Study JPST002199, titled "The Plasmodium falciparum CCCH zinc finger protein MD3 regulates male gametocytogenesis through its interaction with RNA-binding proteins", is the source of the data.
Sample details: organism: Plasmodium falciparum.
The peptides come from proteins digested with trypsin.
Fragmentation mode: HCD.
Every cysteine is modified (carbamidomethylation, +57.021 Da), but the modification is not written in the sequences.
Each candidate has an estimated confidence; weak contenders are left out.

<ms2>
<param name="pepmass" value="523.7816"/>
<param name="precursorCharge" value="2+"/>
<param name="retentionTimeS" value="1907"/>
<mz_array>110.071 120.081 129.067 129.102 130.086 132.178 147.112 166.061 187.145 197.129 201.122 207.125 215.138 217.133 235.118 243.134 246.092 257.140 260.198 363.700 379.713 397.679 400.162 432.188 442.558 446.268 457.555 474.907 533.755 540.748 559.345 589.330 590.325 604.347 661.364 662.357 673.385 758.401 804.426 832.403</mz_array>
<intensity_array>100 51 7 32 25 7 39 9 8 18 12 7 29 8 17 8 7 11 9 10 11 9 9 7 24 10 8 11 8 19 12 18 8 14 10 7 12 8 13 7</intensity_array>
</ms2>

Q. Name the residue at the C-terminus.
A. Lysine, symbol K.

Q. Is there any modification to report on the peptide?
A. Negative.

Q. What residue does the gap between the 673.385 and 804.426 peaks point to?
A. They sit 131.041 apart, and that matches methionine (M) (residue mass 131.040).

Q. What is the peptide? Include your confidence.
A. EIMNIGELK (confident)

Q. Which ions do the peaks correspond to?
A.
147.112 y_1
129.102 y_1-H2O
215.138 a_2
130.086 y_1-NH3
804.426 y_7
559.345 y_5
673.385 y_6
446.268 y_4
260.198 y_2
243.134 b_2

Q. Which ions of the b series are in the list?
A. b2.

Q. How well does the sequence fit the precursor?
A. Error +0.8 ppm vs. calculated m/z 523.7812.

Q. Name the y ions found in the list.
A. y1, y2, y4, y5, y6 and y7.